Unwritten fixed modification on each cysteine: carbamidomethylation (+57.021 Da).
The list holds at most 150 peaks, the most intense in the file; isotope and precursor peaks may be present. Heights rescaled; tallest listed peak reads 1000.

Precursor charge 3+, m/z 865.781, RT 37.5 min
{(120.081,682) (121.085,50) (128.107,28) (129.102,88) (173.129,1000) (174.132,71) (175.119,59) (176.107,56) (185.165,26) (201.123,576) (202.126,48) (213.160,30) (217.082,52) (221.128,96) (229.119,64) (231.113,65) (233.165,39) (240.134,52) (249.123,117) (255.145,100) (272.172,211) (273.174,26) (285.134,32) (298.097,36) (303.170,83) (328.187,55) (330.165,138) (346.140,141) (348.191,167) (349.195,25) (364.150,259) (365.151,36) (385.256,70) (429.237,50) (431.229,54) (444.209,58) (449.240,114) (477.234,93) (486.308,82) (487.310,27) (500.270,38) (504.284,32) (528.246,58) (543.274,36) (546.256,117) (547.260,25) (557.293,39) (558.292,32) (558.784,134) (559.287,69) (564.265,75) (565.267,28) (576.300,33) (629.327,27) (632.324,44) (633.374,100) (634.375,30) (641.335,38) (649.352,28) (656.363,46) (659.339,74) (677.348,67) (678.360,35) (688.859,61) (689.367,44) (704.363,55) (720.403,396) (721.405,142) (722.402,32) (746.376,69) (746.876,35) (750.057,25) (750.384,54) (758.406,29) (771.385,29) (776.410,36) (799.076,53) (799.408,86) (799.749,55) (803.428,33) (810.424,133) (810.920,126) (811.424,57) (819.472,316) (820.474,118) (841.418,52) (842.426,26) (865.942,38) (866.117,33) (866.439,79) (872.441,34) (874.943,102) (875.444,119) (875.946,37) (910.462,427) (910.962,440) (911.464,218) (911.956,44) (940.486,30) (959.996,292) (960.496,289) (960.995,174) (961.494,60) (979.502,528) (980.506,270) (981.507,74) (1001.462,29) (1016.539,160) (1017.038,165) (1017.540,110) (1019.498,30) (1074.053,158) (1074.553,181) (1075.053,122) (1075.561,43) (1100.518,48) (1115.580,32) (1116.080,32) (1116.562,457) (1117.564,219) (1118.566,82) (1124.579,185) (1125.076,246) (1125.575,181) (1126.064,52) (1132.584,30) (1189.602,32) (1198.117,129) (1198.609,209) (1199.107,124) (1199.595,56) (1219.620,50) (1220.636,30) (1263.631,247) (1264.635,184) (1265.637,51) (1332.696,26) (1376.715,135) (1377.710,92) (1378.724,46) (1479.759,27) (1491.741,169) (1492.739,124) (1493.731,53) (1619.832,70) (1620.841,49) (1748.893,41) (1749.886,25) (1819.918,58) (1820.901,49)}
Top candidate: SLFTDLVAEKDLFHCVSFTLPR [confident, 99%]
Molecular formula: C119H183N29O34S
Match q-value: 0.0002
Neutral mass: 2594.321 Da
Order not fixed by the main ion series: S1-L2
Peak identities:
* 120.081 = imm(F)
* 121.085 = imm(F) 13C
* 173.129 = a(2)
* 174.132 = a(2) 13C
* 175.119 = y(1)
* 185.165 = internal-LV-CO
* 201.123 = b(2)
* 202.126 = b(2) 13C
* 213.160 = internal-LV
* 217.082 = internal-TD
* 221.128 = internal-FT-CO
* 229.119 = internal-DL
* 231.113 = internal-FT-H2O
* 249.123 = internal-FT
* 255.145 = y(2)-NH3
* 272.172 = y(2)
* 273.174 = y(2) 13C
* 285.134 = internal-FH
* 298.097 = internal-HC
* 328.187 = internal-DLV
* 330.165 = internal-TDL
* 346.140 = internal-FTD-H2O
* 348.191 = b(3)
* 349.195 = b(3) 13C
* 364.150 = internal-FTD
* 365.151 = internal-FTD 13C
* 385.256 = y(3)
* 429.237 = internal-TDLV
* 431.229 = b(4)-H2O
* 444.209 = internal-AEKD
* 449.240 = b(4)
* 477.234 = internal-LFTD
* 486.308 = y(4)
* 487.310 = y(4) 13C
* 504.284 = internal-KDLF
* 546.256 = b(5)-H2O
* 547.260 = b(5)-H2O 13C
* 558.784 = y(9)^2
* 559.287 = y(9)^2 13C
* 564.265 = b(5)
* 565.267 = b(5) 13C
* 632.324 = y(10)^2
* 633.374 = y(5)
* 634.375 = y(5) 13C
* 649.352 = a(6)
* 659.339 = b(6)-H2O
* 677.348 = b(6)
* 688.859 = y(11)^2
* 689.367 = y(11)^2 13C
* 720.403 = y(6)
* 721.405 = y(6) 13C
* 722.402 = y(6) 13C2
* 746.376 = y(12)^2
* 746.876 = y(12)^2 13C
* 750.057 = y(19)^3
* 750.384 = y(19)^3 13C
* 758.406 = b(7)-H2O
* 799.076 = y(20)^3
* 799.408 = y(20)^3 13C
* 799.749 = y(20)^3 13C2
* 810.424 = y(13)^2
* 810.920 = y(13)^2 13C
* 811.424 = y(13)^2 13C2
* 819.472 = y(7)
* 820.474 = y(7) 13C
* 874.943 = y(14)^2
* 875.444 = y(14)^2 13C
* 875.946 = y(14)^2 13C2
* 910.462 = y(15)^2
* 910.962 = y(15)^2 13C
* 911.464 = y(15)^2 13C2
* 959.996 = y(16)^2
* 960.496 = y(16)^2 13C
* 960.995 = y(16)^2 13C2
* 961.494 = y(16)^2 13C3
* 979.502 = y(8)
* 980.506 = y(8) 13C
* 981.507 = y(8) 13C2
* 1016.539 = y(17)^2
* 1017.038 = y(17)^2 13C
* 1017.540 = y(17)^2 13C2
* 1074.053 = y(18)^2
* 1074.553 = y(18)^2 13C
* 1075.053 = y(18)^2 13C2
* 1075.561 = y(18)^2 13C3
* 1115.580 = y(19)-H2O^2
* 1116.080 = y(19)-H2O^2 13C
* 1116.562 = y(9)
* 1117.564 = y(9) 13C
* 1118.566 = y(9) 13C2
* 1124.579 = y(19)^2
* 1125.076 = y(19)^2 13C
* 1125.575 = y(19)^2 13C2
* 1198.117 = y(20)^2
* 1198.609 = y(20)^2 13C
* 1199.107 = y(20)^2 13C2
* 1219.620 = b(11)
* 1263.631 = y(10)
* 1264.635 = y(10) 13C
* 1265.637 = y(10) 13C2
* 1332.696 = b(12)
* 1376.715 = y(11)
* 1377.710 = y(11) 13C
* 1378.724 = y(11) 13C2
* 1491.741 = y(12)
* 1492.739 = y(12) 13C
* 1493.731 = y(12) 13C2
* 1619.832 = y(13)
* 1620.841 = y(13) 13C
* 1748.893 = y(14)
* 1749.886 = y(14) 13C
* 1819.918 = y(15)

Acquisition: The material is from Homo sapiens. Serum proteomes were profiled longitudinally in mother-infant dyads with HLA-conferred type 1 diabetes susceptibility, where infants were weaned to extensively hydrolyzed or regular infant formula. Maternal samples were taken in pregnancy, at delivery and postpartum, and infant samples from cord blood onward, to study feeding effects, dyad correlations and perinatal and age-related changes. Sample details: material: serum; clinical group: HLA-conferred type 1 diabetes risk; time: time of delivery. The sample was digested using trypsin. Data were collected with HCD fragmentation on Q Exactive HF.